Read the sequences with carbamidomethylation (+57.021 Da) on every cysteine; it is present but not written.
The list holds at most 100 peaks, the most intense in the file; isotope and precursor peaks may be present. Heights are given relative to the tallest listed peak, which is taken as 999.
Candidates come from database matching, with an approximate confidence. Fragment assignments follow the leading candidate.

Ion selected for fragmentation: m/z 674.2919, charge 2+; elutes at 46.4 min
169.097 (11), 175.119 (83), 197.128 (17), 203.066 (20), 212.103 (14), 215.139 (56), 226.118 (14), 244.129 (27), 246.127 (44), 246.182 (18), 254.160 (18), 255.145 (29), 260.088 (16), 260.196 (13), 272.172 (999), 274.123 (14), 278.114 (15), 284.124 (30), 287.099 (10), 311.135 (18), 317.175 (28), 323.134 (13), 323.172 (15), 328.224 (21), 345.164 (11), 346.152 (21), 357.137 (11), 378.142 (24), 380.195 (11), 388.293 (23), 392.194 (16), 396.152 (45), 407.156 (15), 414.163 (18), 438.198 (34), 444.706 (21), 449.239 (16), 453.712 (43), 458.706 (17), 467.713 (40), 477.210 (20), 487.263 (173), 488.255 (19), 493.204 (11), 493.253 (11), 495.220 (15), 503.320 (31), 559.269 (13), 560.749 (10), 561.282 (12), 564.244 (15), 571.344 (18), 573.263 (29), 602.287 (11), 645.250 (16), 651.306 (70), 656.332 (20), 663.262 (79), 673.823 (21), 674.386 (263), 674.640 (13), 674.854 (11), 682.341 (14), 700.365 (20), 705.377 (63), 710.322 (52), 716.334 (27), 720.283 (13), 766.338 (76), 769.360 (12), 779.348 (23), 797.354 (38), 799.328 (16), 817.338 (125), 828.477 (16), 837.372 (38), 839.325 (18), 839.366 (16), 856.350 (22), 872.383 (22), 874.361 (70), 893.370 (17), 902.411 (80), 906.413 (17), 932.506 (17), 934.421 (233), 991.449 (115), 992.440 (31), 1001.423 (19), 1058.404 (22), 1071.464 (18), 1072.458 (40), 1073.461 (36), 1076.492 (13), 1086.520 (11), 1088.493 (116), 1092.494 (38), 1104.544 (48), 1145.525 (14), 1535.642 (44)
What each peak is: 169.097 -> int PA, 175.119 -> y1, 203.066 -> b2, 212.103 -> int GPG, 226.118 -> int GPA, 254.160 -> y2-H2O, 255.145 -> y2-NH3, 260.088 -> b3, 272.172 -> y2, 284.124 -> int PAD, 323.172 -> int PGPA, 357.137 -> b4, 396.152 -> b5-H2O, 414.163 -> b5, 438.198 -> int PGPAD, 458.706 -> y8-H2O++, 467.713 -> y8++, 493.204 -> b6-H2O, 564.244 -> b7-H2O, 573.263 -> y11++, 651.306 -> y5, 663.262 -> int PADYTD, 766.338 -> y6, 837.372 -> y7, 934.421 -> y8, 991.449 -> y9, 1058.404 -> b11-H2O, 1071.464 -> y10-NH3, 1088.493 -> y10, 1145.525 -> y11
Peptide call: SDGPGPADYTDPR
Confidence: 99%
Chemical formula: C56H82N16O23
Theoretical neutral mass: 1346.5739 Da
Error: -3.4 ppm
Share of listed intensity explained: 51%
Cleavages seen: 9 of 12
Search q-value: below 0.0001
From protein: Uncharacterized protein (g.38314, A0A1B6GBD9)
Position in protein: 278-290
Observed mass: 1346.569 Da
Stretches of unproven order: S1-D2, Y9-D11

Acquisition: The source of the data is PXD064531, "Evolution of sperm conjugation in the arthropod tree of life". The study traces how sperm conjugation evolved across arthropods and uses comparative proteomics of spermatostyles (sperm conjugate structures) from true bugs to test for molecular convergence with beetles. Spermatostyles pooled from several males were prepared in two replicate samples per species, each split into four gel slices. Sample conditions: organism: Cuerna striata; material: spermatostyles (pooled from several males); extract: SDS-PAGE gel slice, in-gel tryptic digest; fraction: gel slice 3. The proteins were cleaved with trypsin. Instrument = Orbitrap Fusion Lumos.